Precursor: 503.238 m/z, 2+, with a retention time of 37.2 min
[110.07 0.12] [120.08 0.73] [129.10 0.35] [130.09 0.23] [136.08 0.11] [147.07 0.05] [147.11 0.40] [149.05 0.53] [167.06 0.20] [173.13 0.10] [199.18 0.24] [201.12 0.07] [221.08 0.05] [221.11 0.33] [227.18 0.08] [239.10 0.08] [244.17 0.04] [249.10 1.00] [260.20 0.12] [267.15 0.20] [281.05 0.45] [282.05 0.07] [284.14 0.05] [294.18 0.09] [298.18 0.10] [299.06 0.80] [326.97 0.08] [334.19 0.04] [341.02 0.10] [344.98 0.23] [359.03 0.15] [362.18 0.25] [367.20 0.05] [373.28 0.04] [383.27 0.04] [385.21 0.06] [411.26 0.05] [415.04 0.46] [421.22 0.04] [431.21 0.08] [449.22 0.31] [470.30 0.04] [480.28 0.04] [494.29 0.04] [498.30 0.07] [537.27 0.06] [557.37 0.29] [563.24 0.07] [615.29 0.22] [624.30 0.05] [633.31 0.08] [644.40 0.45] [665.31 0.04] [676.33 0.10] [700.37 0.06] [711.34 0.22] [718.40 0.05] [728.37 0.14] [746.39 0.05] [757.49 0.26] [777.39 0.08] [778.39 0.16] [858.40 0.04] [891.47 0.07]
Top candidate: FFSSGADFK (almost certain)
PTMs: none
Formula: C48H64N10O14
Calculated mass: 1004.4603 Da
From protein: 3,2-trans-enoyl-CoA isomerase (ECI1, Q05871)
Protein positions: 65-73
Organism: Saccharomyces cerevisiae
Order not shown by the fragments: G5-D7
Peak labels:
- y1, 147.11
- y2, 294.18
- y5, 537.27
- y6, 624.30
- y7, 711.34
- y8, 858.40
- y1-H2O, 129.10
- y1-NH3, 130.09
- a2, 267.15
- imm F, 120.08

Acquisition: The sample was sourced from Saccharomyces cerevisiae. Recorded for this sample: material: mitochondria; method: Orbitrap Exploris 480, DDA positive mode. The digestion used trypsin.